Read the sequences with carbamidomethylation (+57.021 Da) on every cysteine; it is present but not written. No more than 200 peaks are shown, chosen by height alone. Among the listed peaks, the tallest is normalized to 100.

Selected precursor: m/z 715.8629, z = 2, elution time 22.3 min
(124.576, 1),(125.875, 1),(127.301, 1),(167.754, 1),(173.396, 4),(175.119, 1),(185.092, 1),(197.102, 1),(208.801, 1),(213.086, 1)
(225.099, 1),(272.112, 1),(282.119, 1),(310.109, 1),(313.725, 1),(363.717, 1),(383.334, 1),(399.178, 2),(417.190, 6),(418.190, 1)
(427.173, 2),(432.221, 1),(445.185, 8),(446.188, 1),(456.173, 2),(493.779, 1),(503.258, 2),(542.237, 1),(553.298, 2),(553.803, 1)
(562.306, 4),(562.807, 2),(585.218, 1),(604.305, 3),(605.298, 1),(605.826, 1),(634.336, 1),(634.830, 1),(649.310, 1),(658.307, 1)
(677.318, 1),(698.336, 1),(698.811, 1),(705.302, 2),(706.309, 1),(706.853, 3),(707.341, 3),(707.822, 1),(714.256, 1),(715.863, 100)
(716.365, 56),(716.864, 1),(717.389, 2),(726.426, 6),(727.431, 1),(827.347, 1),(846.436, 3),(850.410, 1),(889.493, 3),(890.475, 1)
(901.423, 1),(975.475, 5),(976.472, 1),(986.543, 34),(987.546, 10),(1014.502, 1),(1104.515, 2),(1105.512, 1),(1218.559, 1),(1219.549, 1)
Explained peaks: y1 175.119 | y7 726.426 | y7(2+) 363.717 | y8 889.493 | y9 986.543 | y9(2+) 493.779 | y10(2+) 562.306 | y11(2+) 605.826 | y12(2+) 634.336 | b4 445.185 | b5 542.237 | b6 705.302 | b8 901.423 | b9 1014.502 | b4-18 427.173 | a4 417.190 | parent-18(2+) 706.853 | parent(2+) 715.863 | internal-SH-28 197.102 | internal-SH 225.099 | internal-GSH 282.119 | a4 isotope 418.190 | b4 isotope 446.188 | y10(2+) isotope 562.807 | b6 isotope 706.309 | parent(2+) isotope 716.365 | parent(2+) 2nd isotope 716.864 | y7 isotope 727.431 | y9 isotope 987.546
Likeliest peptide: YGSHPYPVIANGR
Probability: 0.99
Mods: none | Formula: C65H95N19O18 | Theoretical neutral mass: 1429.7102 Da | Error: +0.7 ppm | Share of listed intensity explained: 83% | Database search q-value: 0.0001 | From protein: Uncharacterized protein (FEAC_18960, A0A0D8FVY4) | Location: 563-575 | Organism: Ferrimicrobium acidiphilum | Measured neutral mass: 1429.711 Da | Order not shown by the fragments: P7-V8, A10-G12

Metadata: Biological source: Ferrimicrobium acidiphilum DSM 19497. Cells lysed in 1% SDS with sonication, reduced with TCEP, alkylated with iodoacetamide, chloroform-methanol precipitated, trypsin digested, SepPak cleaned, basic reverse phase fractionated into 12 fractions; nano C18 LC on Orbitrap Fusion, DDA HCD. Experimental condition: run type: fraction series; strain: DSM 19497; material: cells; fraction: basic reverse phase fraction 08. Protease: trypsin. Instrument: Orbitrap Fusion; fragmentation: HCD.